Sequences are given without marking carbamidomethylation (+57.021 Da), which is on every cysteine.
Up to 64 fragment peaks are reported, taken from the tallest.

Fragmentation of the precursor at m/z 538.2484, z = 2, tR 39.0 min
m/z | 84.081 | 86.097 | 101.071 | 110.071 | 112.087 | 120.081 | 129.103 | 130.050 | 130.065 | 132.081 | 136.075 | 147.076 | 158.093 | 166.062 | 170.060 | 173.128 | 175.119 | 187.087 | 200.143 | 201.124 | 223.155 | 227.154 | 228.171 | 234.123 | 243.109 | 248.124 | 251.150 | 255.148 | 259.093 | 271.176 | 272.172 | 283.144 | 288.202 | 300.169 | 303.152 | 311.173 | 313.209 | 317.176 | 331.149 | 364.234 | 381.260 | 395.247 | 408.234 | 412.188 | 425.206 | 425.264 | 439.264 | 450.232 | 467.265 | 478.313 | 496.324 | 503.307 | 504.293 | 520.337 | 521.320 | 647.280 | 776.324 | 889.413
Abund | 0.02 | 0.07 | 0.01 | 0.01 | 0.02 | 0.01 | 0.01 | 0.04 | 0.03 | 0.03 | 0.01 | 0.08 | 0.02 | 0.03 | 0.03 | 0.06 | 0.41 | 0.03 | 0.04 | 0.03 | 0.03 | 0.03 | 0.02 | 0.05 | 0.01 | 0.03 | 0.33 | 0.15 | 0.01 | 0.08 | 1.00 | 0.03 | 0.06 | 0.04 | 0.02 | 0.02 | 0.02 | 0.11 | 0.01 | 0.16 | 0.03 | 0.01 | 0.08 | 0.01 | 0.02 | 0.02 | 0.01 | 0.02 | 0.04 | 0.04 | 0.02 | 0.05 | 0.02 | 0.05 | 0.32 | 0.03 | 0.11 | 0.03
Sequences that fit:
1. WIEEMDPR | 99%
Mods: none | Theoretical neutral mass: 1074.4804 Da | Precursor mass error: +1.7 ppm | Backbone bonds with an ion: 5 of 7 | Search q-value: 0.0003 | Protein's organism: Sordaria macrospora
Annotation:
y1: 175.119
y2: 272.172
y5: 647.280
y6: 776.324
y7: 889.413
b2: 300.169
y1-NH3: 158.093
y2-NH3: 255.148
int EE: 259.093
imm L/I: 86.097
imm R-NH3: 112.087

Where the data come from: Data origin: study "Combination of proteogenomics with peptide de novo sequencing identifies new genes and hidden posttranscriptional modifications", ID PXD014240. Sampled organism(s): Sordaria macrospora. Sample details: strain: R19027 (wild type); genotype: wild type; genome: PRJNA391581; material: mycelium; time: 7 days; medium: BMM liquid medium; method: trypsin digestion, pH 8. The peptides come from proteins digested with trypsin.